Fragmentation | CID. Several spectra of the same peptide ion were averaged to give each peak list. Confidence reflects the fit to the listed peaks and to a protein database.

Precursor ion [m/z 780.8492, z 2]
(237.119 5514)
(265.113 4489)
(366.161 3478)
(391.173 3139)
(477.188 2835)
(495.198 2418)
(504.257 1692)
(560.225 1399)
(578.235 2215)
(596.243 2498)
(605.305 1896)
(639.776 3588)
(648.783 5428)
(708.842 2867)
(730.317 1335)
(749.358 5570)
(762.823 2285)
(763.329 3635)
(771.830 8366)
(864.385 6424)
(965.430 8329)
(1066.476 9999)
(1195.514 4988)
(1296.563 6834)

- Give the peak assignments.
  [(391.173, "y3 +EDK"), (504.257, "y4 +I"), (605.305, "y5 +T"), (749.358, "y7 +GS"), (864.385, "y8 +D"), (965.430, "y9 +T"), (1066.476, "y10 +T"), (1195.514, "y11 +E"), (1296.563, "y12 +T"), (648.783, "y12^2"), (730.317, "y13^2 +Y"), (265.113, "b2 +TY"), (366.161, "b3 +T"), (495.198, "b4 +E"), (596.243, "b5 +T"), (639.776, "y12-H2O^2"), (477.188, "b4-H2O"), (578.235, "b5-H2O"), (237.119, "a2"), (771.830, "precursor-H2O^2")]

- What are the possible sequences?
  TYTETTDGSTIEDK
Est. probability: 99%

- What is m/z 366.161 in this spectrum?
  For m/z 366.161, the assignment is b3: the first 3 residues (TYT), charge 1+.

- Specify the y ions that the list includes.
  y3, y4, y5, y7, y8, y9, y10, y11, y12 and y13.

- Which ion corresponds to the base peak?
  At m/z 1066.476 the ion is y10, which denotes the last 10 residues (TTDGSTIEDK), charge 1+.

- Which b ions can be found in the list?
  b2, b3, b4 and b5.